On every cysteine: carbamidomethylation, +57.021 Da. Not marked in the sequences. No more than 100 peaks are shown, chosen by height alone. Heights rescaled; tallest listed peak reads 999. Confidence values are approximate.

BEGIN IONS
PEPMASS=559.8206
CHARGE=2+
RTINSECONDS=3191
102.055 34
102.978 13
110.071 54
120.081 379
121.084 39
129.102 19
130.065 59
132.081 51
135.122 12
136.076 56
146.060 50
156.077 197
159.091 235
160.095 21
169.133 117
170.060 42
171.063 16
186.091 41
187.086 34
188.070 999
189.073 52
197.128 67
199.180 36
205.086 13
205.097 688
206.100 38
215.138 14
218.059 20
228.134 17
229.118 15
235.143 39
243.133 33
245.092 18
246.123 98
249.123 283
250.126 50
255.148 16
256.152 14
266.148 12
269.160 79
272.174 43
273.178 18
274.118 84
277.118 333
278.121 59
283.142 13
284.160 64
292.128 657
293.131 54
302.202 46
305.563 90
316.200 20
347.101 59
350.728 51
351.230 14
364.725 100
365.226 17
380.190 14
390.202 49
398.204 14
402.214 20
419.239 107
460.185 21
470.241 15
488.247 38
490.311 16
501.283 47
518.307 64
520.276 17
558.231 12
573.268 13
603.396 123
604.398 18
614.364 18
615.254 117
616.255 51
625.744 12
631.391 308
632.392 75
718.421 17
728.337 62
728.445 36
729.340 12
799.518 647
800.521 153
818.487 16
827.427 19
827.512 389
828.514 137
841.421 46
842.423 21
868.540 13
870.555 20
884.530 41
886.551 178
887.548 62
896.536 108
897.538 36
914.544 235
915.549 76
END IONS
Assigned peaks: y1 = 205.097 | y2 = 292.128 | y4 = 488.247 | b3 = 419.239 | b4 = 518.307 | b5 = 631.391 | b5++ = 316.200 | b6 = 728.445 | b6++ = 364.725 | b7 = 827.512 | b8 = 914.544 | y1-H2O = 187.086 | y2-H2O = 274.118 | y4-H2O = 470.241 | b3-NH3 = 402.214 | b4-NH3 = 501.283 | b5-NH3 = 614.364 | b8-H2O = 896.536 | a2 = 235.143 | a4 = 490.311 | a5 = 603.396 | a7 = 799.518 | a8 = 886.551 | internal PVS-H2O = 266.148 | internal PVS = 284.160 | imm Y = 136.076 | imm W = 159.091 | imm W M+1 = 160.095 | y1 M+1 = 206.100 | y2 M+1 = 293.131 | b6++ M+1 = 365.226 | a5 M+1 = 604.398 | b5 M+1 = 632.392 | a7 M+1 = 800.521 | b7 M+1 = 828.514 | a8 M+1 = 887.548 | b8-H2O M+1 = 897.538 | b8 M+1 = 915.549
Match: YVRVLPVSW, almost certain
Modified residues: none; Molecular formula: C55H83N13O12; Monoisotopic mass: 1117.6284 Da; Error: -1.6 ppm; Intensity explained: 54%; Protein: Lactadherin (Mfge8, P21956); Taxon: Mus musculus; Measured neutral mass: 1117.627 Da; Stretches of unproven order: Y1-R3

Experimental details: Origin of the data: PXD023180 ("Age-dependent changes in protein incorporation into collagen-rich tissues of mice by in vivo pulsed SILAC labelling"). The sample was taken from Mus musculus. Recorded for this sample: treatment: pulsed SILAC heavy lysine diet. Proteolysis: trypsin. The spectra were recorded with HCD fragmentation.